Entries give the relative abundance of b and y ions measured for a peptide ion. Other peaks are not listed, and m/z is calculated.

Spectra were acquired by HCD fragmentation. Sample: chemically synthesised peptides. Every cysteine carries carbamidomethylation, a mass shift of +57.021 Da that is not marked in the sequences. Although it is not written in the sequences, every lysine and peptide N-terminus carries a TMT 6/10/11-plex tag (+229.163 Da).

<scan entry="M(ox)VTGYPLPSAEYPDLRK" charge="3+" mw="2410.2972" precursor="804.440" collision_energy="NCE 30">
<peak_mz>323.234 376.276 377.206 510.806 634.343 645.461 702.888 797.406 807.956 857.541 917.999 968.523 1007.543 1018.057 1020.604 1391.708 1404.768 1614.905</peak_mz>
<i>999 71 143 714 143 143 642 428 500 143 214 214 285 143 71 71 357 71</i>
<label>"y3²⁺" "y1" "b1" "y6²⁺" "b4" "y3" "y10²⁺" "b5" "y12²⁺" "y5" "y14²⁺" "y15²⁺" "b7" "y16²⁺" "y6" "b11" "y10" "y12"</label>
</scan>

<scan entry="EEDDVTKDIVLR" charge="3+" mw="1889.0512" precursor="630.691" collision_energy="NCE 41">
<peak_mz>175.119 288.203 359.213 387.271 486.824 488.255 500.355 537.348 586.882 603.282 615.382 638.345 695.859 701.909 718.309 752.401 766.430 801.935 817.378 918.425 1073.688 1503.794</peak_mz>
<i>929 110 230 60 20 110 569 50 230 240 80 60 999 40 609 150 70 70 110 40 30 20</i>
<label>"y1" "y2" "b1" "y3" "y6²⁺" "b2" "y4" "y7²⁺" "y8²⁺" "b3" "y5" "b7²⁺" "b8²⁺" "y10²⁺" "b4" "b9²⁺" "y11²⁺" "b10²⁺" "b5" "b6" "y7" "b9"</label>
</scan>

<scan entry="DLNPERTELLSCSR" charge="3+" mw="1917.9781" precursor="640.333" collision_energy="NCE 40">
<peak_mz>175.119 262.151 345.197 422.182 458.281 477.764 509.214 561.290 572.324 592.809 622.298 649.351 674.338 705.893 731.359 735.382 749.409 787.901 798.419 864.424 965.472</peak_mz>
<i>519 110 999 60 260 80 240 120 729 310 200 230 110 70 60 250 60 270 70 90 160</i>
<label>"y1" "y2" "b1" "y3" "b2" "b6²⁺" "y4" "y9²⁺" "b3" "b8²⁺" "y5" "b9²⁺" "y11²⁺" "b10²⁺" "y12²⁺" "y6" "b11²⁺" "y13²⁺" "b5" "y7" "y8"</label>
</scan>

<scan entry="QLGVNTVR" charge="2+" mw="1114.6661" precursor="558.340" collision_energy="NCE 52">
<peak_mz>175.119 274.187 358.229 375.235 471.313 489.278 528.334 588.346 627.403 645.368 741.446 758.452</peak_mz>
<i>999 140 949 50 380 50 949 20 260 50 200 40</i>
<label>"y1" "y2" "b1" "y3" "b2" "y4" "b3" "y5" "b4" "y6" "b5" "y7"</label>
</scan>

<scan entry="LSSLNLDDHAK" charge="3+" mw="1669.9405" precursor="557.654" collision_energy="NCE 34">
<peak_mz>292.690 343.254 350.203 376.276 407.716 430.286 447.313 464.258 517.318 521.280 577.822 584.372 612.825 621.338 630.402 648.343 664.854 699.399 744.445 814.426 857.529 972.556 1087.583</peak_mz>
<i>559 90 390 500 120 60 999 120 170 40 20 230 230 30 210 90 50 130 390 140 70 240 350</i>
<label>"y3²⁺" "b1" "y4²⁺" "y1" "y5²⁺" "b2" "y2" "y6²⁺" "b3" "y7²⁺" "y8²⁺" "y3" "b9²⁺" "y9²⁺" "b4" "b10²⁺" "y10²⁺" "y4" "b5" "y5" "b6" "b7" "b8"</label>
</scan>

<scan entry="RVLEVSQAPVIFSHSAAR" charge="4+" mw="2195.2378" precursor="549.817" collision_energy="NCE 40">
<peak_mz>175.119 246.156 271.146 314.662 317.193 364.237 386.271 388.196 404.225 413.771 444.738 457.287 521.316 541.284 556.835 598.424 605.361 628.316 654.896 711.438 727.466 775.385 826.535 888.469 913.567 987.537 1041.625 1112.662 1308.784</peak_mz>
<i>120 20 90 50 60 90 10 40 240 50 20 130 759 170 999 10 220 290 240 40 40 360 20 150 80 50 80 150 30</i>
<label>"y1" "y2" "y5²⁺" "y6²⁺" "y3" "b4²⁺" "b1" "y7²⁺" "y4" "b5²⁺" "y8²⁺" "b6²⁺" "b7²⁺" "y5" "b8²⁺" "b3" "b9²⁺" "y6" "b10²⁺" "b11²⁺" "b4" "y7" "b5" "y8" "b6" "y9" "b7" "b8" "b10"</label>
</scan>

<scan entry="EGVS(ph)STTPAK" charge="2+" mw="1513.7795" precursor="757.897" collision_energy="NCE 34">
<peak_mz>359.213 376.276 416.234 447.313 515.303 544.366 645.413 746.461 833.493</peak_mz>
<i>410 509 260 60 290 999 210 130 220</i>
<label>"b1" "y1" "b2" "y2" "b3" "y3" "y4" "y5" "y6"</label>
</scan>

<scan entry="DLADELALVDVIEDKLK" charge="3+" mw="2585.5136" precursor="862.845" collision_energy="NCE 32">
<peak_mz>345.197 376.276 423.812 481.326 489.360 529.318 545.847 602.389 644.345 651.924 709.437 758.971 773.388 815.513 846.618 851.032 886.472 907.574 957.509 961.645 972.095 1029.609 1049.588 1070.593 1090.687 1121.669 1169.661 1203.771 1284.688</peak_mz>
<i>50 130 999 220 80 40 90 80 160 220 60 50 110 80 70 60 100 40 200 90 70 30 70 90 110 30 70 40 70</i>
<label>"b1" "y1" "y3²⁺" "y4²⁺" "y2" "b3" "y5²⁺" "y6²⁺" "b4" "y7²⁺" "y8²⁺" "y9²⁺" "b5" "y10²⁺" "y3" "y11²⁺" "b6" "y12²⁺" "b7" "y4" "y13²⁺" "y14²⁺" "b15²⁺" "b8" "y5" "y16²⁺" "b9" "y6" "b10"</label>
</scan>